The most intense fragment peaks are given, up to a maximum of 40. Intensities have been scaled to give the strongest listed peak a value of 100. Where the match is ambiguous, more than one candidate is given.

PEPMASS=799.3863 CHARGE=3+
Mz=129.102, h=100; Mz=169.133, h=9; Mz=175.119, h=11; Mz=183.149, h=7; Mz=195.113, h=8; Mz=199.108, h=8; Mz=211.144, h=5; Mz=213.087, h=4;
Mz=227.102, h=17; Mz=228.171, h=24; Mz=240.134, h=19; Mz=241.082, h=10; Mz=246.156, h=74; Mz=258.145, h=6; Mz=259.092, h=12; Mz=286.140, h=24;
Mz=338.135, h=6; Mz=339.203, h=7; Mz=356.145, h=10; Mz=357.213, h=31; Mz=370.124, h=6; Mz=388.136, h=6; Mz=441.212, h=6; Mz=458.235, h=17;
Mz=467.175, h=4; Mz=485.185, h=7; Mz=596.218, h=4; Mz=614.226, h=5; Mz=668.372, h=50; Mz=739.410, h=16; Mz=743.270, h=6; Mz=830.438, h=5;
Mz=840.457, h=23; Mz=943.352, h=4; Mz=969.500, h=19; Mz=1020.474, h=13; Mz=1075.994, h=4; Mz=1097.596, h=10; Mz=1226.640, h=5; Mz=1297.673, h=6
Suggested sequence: VKEPEEEEEAEKETAPLPDAR [99%]
Modified residues: none | Formula: C101H162N26O41 | Calculated monoisotopic mass: 2395.1391 Da | Precursor mass error: -0.8 ppm | Share of listed intensity explained: 73% | From protein: Altered inheritance of mitochondria protein 21 (AA0117_g832, A0A177DWN0) | Protein positions: 786-806 | Precursor neutral mass: 2395.137 Da
Explained peaks:
175.119	y1
199.108	internal EP-CO
211.144	b2-NH3
213.087	internal PD
227.102	internal EP
228.171	b2
240.134	internal KE-H2O
241.082	internal EE-H2O
246.156	y2
258.145	internal KE
259.092	internal EE
338.135	internal EPE-H2O
339.203	b3-H2O
356.145	internal EPE
357.213	b3
370.124	internal EEE-H2O
388.136	internal EEE
441.212	y4-NH3
458.235	y4
485.185	internal EPEE
614.226	internal PEEEE
668.372	y6
739.410	y7
743.270	internal PEEEEE
840.457	y8
969.500	y9
1020.474	y18(2+)
1075.994	b19(2+)
1097.596	y10
1226.640	y11
1297.673	y12

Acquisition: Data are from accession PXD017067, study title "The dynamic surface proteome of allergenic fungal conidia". Sample conditions: organism: Alternaria alternata; material: resting conidia. The proteins were cleaved with trypsin. MS instrument: Q Exactive.